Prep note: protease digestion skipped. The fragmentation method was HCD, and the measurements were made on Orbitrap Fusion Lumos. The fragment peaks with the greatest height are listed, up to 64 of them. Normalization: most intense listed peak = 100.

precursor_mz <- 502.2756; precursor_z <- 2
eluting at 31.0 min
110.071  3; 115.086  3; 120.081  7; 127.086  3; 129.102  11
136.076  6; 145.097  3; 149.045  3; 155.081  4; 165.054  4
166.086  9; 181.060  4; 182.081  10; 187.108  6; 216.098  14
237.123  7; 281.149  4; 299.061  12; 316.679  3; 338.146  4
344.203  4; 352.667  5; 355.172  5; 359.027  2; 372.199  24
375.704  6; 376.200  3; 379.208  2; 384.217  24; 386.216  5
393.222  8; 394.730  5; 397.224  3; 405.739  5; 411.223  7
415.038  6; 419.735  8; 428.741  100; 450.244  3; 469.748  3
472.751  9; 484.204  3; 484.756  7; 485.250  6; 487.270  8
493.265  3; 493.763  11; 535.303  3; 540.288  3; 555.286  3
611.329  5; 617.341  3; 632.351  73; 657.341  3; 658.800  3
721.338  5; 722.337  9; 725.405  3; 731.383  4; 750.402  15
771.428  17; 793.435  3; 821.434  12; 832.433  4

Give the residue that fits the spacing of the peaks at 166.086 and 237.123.
The peaks are 71.037 apart, matching alanine (A) with residue mass 71.037.

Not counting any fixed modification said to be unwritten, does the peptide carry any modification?
No, nothing to report.

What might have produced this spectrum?
SQRPAARAF - confident, 99%

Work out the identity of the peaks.
| m/z | ion |
|---|---|
| 120.081 | immonium F |
| 166.086 | y1 |
| 216.098 | b2 |
| 237.123 | y2 |
| 316.679 | y6^2 |
| 344.203 | a3 |
| 355.172 | b3-NH3 |
| 372.199 | b3 |
| 375.704 | b7-NH3^2 |
| 376.200 | y3-NH3 |
| 384.217 | b7^2 |
| 386.216 | y7-NH3^2 |
| 393.222 | y3 |
| 394.730 | y7^2 |
| 411.223 | b8-NH3^2 |
| 419.735 | b8^2 |
| 450.244 | y8-NH3^2 |
| 493.265 | p-H2O^2 |
| 493.763 | p-NH3^2 |
| 535.303 | y5 |
| 540.288 | b5 |
| 611.329 | b6 |
| 632.351 | y6 |
| 750.402 | b7-NH3 |
| 771.428 | y7-NH3 |
| 821.434 | b8-NH3 |

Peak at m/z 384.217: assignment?
Ion b7^2 is the peak at m/z 384.217: the first 7 residues (SQRPAAR), charge 2+.

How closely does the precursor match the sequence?
The calculated value is m/z 502.2752, and the resulting error is +0.7 ppm.